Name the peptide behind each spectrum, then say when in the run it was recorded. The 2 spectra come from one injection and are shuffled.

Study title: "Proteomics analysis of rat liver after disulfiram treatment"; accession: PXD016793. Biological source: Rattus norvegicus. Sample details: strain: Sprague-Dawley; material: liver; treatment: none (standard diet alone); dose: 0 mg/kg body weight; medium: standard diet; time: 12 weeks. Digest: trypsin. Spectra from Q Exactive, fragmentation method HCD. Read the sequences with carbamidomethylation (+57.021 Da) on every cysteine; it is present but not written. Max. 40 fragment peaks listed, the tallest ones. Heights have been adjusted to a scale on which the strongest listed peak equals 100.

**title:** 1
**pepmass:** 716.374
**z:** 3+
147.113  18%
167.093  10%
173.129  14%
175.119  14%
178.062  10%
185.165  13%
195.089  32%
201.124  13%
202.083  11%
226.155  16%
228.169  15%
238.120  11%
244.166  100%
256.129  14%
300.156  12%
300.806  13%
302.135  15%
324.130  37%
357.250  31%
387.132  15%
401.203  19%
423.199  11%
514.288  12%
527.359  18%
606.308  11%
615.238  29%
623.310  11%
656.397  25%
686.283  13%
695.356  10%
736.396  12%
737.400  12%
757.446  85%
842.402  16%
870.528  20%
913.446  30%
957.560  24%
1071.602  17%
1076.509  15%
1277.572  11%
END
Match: VKPECLDAYNSLTEAVLPK
Est. probability: 0.99
Fragment ions: y1+ = 147.113 | int SL-CO = 173.129 | int SL = 201.124 | int NS = 202.083 | y2-H2O+ = 226.155 | b2+ = 228.169 | y2+ = 244.166 | int LDA = 300.156 | int TEA = 302.135 | y3+ = 357.250 | int PEC = 387.132 | int TEAV = 401.203 | y5+ = 527.359 | y6+ = 656.397 | int PECLDA = 686.283 | y7+ = 757.446 | b7+ = 842.402 | y8+ = 870.528 | b8+ = 913.446 | y9+ = 957.560 | y10+ = 1071.602 | b9+ = 1076.509 | b11+ = 1277.572
Retention time: 115.1 min

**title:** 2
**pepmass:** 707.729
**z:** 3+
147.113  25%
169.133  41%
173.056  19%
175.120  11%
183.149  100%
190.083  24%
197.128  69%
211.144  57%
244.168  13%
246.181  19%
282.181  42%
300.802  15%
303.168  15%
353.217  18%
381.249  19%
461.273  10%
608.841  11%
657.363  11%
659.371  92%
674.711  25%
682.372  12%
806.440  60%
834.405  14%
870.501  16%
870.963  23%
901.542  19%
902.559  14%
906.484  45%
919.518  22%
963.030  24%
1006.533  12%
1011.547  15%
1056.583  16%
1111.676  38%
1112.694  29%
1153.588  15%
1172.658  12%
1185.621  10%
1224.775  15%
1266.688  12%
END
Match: VPIAAQLDKEHLFPTSQVK
Est. probability: 0.99
Fragment ions: y1+ = 147.113 | a2+ = 169.133 | int PI-CO = 183.149 | b2+ = 197.128 | int PI = 211.144 | y2+ = 246.181 | int PIA = 282.181 | int PIAA = 353.217 | b4+ = 381.249 | y4+ = 461.273 | y11++ = 657.363 | y6+ = 659.371 | y7+ = 806.440 | y15++ = 870.963 | y16++ = 906.484 | y8+ = 919.518 | y17++ = 963.030 | y18++ = 1011.547 | y9+ = 1056.583 | y10+ = 1185.621
Retention time: 120.3 min